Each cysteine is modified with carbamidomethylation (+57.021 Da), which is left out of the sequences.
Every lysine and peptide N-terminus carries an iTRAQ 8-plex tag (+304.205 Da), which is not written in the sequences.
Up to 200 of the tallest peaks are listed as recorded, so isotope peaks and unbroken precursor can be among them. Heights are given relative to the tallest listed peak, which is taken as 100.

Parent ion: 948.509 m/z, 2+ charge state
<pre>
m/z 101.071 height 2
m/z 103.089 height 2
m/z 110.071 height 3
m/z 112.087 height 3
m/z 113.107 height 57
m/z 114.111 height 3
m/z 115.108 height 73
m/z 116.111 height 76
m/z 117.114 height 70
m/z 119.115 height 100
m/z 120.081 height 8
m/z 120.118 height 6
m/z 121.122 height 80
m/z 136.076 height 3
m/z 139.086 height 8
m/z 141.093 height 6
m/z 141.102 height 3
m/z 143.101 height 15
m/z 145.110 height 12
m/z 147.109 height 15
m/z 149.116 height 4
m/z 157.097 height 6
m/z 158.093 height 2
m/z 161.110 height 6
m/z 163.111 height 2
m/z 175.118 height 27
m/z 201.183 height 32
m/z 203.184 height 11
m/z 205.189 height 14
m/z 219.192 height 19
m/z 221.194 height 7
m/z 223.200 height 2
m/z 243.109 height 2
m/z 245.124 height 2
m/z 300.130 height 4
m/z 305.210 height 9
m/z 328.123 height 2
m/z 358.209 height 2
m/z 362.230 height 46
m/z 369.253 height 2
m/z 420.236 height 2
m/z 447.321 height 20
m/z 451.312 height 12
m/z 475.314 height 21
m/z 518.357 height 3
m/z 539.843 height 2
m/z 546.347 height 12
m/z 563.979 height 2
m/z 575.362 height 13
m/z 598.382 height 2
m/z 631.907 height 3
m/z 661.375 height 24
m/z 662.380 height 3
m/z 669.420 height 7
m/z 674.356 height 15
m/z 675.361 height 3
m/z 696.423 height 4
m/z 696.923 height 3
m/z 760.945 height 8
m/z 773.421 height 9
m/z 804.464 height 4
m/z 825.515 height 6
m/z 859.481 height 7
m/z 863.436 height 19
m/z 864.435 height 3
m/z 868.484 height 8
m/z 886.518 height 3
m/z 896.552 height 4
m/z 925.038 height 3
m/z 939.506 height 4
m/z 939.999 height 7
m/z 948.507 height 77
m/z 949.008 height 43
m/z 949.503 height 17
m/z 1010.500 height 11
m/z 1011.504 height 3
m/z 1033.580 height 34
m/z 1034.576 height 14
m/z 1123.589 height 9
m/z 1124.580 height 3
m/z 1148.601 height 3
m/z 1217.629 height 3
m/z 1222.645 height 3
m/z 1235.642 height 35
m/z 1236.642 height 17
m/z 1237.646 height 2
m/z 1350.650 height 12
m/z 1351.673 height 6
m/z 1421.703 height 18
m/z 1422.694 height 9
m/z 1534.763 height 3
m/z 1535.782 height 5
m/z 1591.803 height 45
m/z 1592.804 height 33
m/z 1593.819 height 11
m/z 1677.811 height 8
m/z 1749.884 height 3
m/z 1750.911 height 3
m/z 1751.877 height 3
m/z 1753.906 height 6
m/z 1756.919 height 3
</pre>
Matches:
* GLAN[Deamidated]SDFLVGNQLSR	0.99
Formula: C75[13C]7H134N23[15N]O27
Matched intensity: 73%
Cleavages seen: 10 of 14
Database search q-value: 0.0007
Taxon: Ctenopharyngodon idella
Measured neutral mass: 1895.003 Da
Order not shown by the fragments: G10-S14
Interpreted peaks: imm Q 101.07; imm R-NH3 112.09; reporter 113.11; reporter 114.11; reporter 115.11; reporter 116.11; reporter 117.11; reporter 119.12; reporter 120.12; reporter 121.12; internal VG 157.10; y1-NH3+ 158.09; y1+ 175.12; internal NQ 243.11; y2-NH3+ 245.12; internal GNQ 300.13; tag ion 305.21; y3-NH3+ 358.21; b1+ 362.23; a2+ 447.32; b2+ 475.31; a3+ 518.36; b3+ 546.35; b4+ 661.38; b4+ M+1 662.38; y6+ 674.36; y6+ M+1 675.36; y7+ 773.42; b6+ 863.44; b6+ M+1 864.44; y8-H2O+ 868.48; y8+ 886.52; prec-H2O++ 939.51; prec-NH3++ 940.00; prec++ 948.51; prec++ M+1 949.01; prec++ M+2 949.50; b7+ 1010.50; b7+ M+1 1011.50; y9+ 1033.58; y9+ M+1 1034.58; b8+ 1123.59; y10+ 1148.60; y11-H2O+ 1217.63; b9+ 1222.65; y11+ 1235.64; y11+ M+1 1236.64; y11+ M+2 1237.65; y12+ 1350.65; y13+ 1421.70; y13+ M+1 1422.69; y14+ 1534.76

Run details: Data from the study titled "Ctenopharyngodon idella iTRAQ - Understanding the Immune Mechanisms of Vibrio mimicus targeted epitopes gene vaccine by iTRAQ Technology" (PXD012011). The sample analysed here came from Ctenopharyngodon idella. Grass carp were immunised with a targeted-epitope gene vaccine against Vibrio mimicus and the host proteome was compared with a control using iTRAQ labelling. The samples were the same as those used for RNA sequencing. Enzyme: trypsin. MS instrument: Q Exactive.